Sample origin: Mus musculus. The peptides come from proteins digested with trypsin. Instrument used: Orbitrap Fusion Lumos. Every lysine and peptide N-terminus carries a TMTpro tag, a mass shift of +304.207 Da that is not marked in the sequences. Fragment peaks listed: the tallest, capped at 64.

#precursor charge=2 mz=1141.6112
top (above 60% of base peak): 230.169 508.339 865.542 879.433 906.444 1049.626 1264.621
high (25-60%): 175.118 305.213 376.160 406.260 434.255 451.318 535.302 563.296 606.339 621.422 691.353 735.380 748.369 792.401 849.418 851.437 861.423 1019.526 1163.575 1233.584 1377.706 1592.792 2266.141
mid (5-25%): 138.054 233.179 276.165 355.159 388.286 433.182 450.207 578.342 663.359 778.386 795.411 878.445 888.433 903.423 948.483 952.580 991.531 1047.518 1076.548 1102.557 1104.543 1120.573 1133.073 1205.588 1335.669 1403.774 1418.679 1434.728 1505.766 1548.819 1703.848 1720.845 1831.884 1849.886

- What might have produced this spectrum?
  TEAEGSPAGEPSPFLGK
Posterior probability: 99%
Alternatives: nothing close

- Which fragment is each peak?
  y1	451.32
y2	508.34
y3	621.42
y5	865.54
y6	952.58
y7	1049.63
y11	1403.77
b1	406.26
b2	535.30
b3	606.34
b4	735.38
b5	792.40
b6	879.43
b8	1047.52
b9	1104.54
b10	1233.58
b16	1831.88
b6-H2O	861.42
a3	578.34
a6	851.44
a8	1019.53
a9	1076.55
a10	1205.59
int PAGE	355.16
whole tag	305.21

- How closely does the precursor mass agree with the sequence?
  The expected m/z is 1141.6116, making the error -0.4 ppm.

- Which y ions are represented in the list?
  y1, y2, y3, y5, y6, y7 and y11.